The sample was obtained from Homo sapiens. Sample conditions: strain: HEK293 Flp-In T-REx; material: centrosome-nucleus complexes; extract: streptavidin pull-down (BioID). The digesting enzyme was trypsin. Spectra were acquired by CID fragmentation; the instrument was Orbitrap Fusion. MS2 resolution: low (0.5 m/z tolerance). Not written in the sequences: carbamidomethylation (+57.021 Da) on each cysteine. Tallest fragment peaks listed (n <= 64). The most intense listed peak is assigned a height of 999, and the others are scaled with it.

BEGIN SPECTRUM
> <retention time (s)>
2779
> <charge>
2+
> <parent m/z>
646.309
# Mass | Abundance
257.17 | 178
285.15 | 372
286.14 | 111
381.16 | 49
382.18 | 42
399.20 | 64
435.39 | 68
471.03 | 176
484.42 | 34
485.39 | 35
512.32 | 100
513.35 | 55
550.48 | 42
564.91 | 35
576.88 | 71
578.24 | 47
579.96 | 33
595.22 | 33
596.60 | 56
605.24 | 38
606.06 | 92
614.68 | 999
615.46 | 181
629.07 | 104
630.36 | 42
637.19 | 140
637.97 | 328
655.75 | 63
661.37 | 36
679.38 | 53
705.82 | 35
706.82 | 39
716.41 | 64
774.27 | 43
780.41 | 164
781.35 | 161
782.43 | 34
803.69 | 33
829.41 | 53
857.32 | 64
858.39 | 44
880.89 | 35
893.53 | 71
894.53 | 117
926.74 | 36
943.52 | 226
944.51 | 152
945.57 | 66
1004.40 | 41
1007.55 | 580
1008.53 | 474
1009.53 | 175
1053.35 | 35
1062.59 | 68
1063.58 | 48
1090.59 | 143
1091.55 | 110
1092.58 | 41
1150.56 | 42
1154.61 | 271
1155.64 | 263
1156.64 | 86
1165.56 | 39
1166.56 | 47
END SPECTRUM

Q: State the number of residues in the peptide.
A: The peptide is 10 residues long.

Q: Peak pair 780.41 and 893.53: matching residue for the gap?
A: The separation is 113.12, consistent with leucine or isoleucine (L/I) at residue mass 113.08.

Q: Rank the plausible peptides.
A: HFNITEDM(ox)LR
Conf.: 99%
Other contenders: none

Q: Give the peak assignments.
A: 257.17 -> a2; 285.15 -> b2; 381.16 -> b3-H2O; 399.20 -> b3; 435.39 -> y3; 512.32 -> b4; 637.19 -> precursor-H2O^2+; 661.37 -> y5-H2O; 679.38 -> y5; 780.41 -> y6; 829.41 -> a7; 857.32 -> b7; 858.39 -> b7 13C; 893.53 -> y7; 1004.40 -> b8; 1007.55 -> y8; 1008.53 -> y8 13C; 1154.61 -> y9

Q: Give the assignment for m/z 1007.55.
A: The peak at m/z 1007.55 is the ion y8, which here means the last 8 residues (NITEDMLR), charge 1+.

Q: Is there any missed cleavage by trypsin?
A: None.

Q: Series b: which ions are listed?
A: b2, b3, b4, b7 and b8.

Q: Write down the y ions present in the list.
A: y3, y5, y6, y7, y8 and y9.